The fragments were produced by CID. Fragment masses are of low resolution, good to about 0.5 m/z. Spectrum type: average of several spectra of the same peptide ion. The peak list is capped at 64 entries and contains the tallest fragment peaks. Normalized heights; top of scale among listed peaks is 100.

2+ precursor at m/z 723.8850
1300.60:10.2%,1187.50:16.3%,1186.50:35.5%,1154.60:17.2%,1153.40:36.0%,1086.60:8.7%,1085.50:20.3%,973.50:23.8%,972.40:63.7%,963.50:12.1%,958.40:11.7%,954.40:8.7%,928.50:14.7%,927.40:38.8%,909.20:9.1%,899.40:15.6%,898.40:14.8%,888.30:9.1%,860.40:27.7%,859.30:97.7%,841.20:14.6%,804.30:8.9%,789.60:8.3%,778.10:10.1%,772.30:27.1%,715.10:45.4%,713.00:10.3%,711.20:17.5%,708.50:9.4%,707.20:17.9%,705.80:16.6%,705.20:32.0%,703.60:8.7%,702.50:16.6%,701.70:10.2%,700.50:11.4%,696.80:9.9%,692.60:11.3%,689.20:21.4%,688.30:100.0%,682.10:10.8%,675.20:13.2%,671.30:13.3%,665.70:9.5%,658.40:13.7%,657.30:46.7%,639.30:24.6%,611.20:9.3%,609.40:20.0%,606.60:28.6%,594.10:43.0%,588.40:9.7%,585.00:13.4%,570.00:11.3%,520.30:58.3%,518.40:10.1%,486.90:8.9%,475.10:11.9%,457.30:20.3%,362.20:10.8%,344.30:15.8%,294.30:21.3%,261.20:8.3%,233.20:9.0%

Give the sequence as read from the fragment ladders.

Precursor record: m/z 723.8850 | charge 2+ | neutral mass 1445.755 Da.

In the y series, reading runs from the C-terminus and begins at water plus a proton (19.018):
y 520.30: +501.28 = residues left unassigned
y 657.30: +137.00 = H
y 772.30: +115.00 = D
y 859.30: +87.00 = S
y 972.40: +113.10 = L/I
y 1085.50: +113.10 = L/I
y 1186.50: +101.00 = T
From the last y ion to the whole peptide (MH+): 260.26 = a gap that may be E + M, or F + L/I, or L/I + M(+15.99), or P + Y (this step gives no order)

b series read N-terminus first; origin at a proton (1.007):
b2 261.20: +260.19 = a gap that may be E + M, or F + L/I, or L/I + M(+15.99), or P + Y (this step gives no order)
b3 362.20: +101.00 = T
b4 475.10: +112.90 = L/I
b5 588.40: +113.30 = L/I
b6 675.20: +86.80 = S
b8 927.40: +252.20 = a gap that may be D + H (this step gives no order)
b10 1153.40: +226.00 = a gap that may be E + P, or L/I + L/I (this step gives no order)
b11 1300.60: +147.20 = F
Last b -> MH+ - H2O (whole peptide): 128.15 = K/Q

From these steps alone: {260.19}TLLSDH{226.00}F(K/Q). Mass does not tell L from I, so L stands for either.

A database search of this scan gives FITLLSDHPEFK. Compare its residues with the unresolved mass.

Gap 260.19 -> FI (260.152)
Gap 226.00 -> PE (226.095)
Its calculated mass is 1445.755 Da, and the precursor gives 1445.755.

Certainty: confident, 99%
Annotated peaks: 233.20 is a2 | 261.20 is b2 | 362.20 is b3 | 457.30 is b4-H2O | 475.10 is b4 | 486.90 is y8^2+ | 520.30 is y4 | 588.40 is b5 | 594.10 is y10^2+ | 639.30 is y5-H2O | 657.30 is y5 | 658.40 is y5 isotope | 675.20 is b6 | 715.10 is precursor-H2O^2+ | 772.30 is y6 | 859.30 is y7 | 860.40 is y7 isotope | 899.40 is a8 | 927.40 is b8 | 928.50 is b8 isotope | 954.40 is y8-H2O | 972.40 is y8 | 973.50 is y8 isotope | 1085.50 is y9 | 1086.60 is y9 isotope | 1153.40 is b10 | 1154.60 is b10 isotope | 1186.50 is y10 | 1187.50 is y10 isotope | 1300.60 is b11